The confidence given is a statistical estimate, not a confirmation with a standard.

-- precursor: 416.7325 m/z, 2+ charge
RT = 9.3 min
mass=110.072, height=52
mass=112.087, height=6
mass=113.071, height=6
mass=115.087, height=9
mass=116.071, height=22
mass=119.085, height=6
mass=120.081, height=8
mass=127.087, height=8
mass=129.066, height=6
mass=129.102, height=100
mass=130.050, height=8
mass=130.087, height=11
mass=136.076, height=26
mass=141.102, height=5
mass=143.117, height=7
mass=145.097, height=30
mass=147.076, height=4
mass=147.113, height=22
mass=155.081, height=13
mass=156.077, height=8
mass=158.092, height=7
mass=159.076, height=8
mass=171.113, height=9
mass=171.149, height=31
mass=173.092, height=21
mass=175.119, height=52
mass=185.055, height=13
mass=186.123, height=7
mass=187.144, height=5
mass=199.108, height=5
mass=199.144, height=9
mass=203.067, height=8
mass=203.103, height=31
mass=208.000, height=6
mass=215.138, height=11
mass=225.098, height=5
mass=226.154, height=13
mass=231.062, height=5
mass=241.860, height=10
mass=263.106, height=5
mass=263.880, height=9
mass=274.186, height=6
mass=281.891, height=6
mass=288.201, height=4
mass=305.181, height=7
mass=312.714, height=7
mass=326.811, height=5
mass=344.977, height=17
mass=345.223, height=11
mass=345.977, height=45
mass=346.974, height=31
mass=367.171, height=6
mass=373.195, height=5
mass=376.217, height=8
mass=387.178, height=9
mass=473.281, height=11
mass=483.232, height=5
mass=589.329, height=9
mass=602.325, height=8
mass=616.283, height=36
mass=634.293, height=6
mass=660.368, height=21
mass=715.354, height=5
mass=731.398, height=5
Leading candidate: TAANVAGTK
Match confidence: almost certain, 99%
Lower-ranked matches: -
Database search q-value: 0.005
Annotation:
m/z 129.102: y1-H2O
m/z 145.097: a2
m/z 147.113: y1
m/z 173.092: b2
m/z 660.368: y7
m/z 155.081: b2-H2O
m/z 130.087: y1-NH3
m/z 589.329: y6
m/z 376.217: y4
m/z 305.181: y3
m/z 731.398: y8

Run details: Protease used: trypsin. Instrument used: Q Exactive. Fragmentation used: HCD.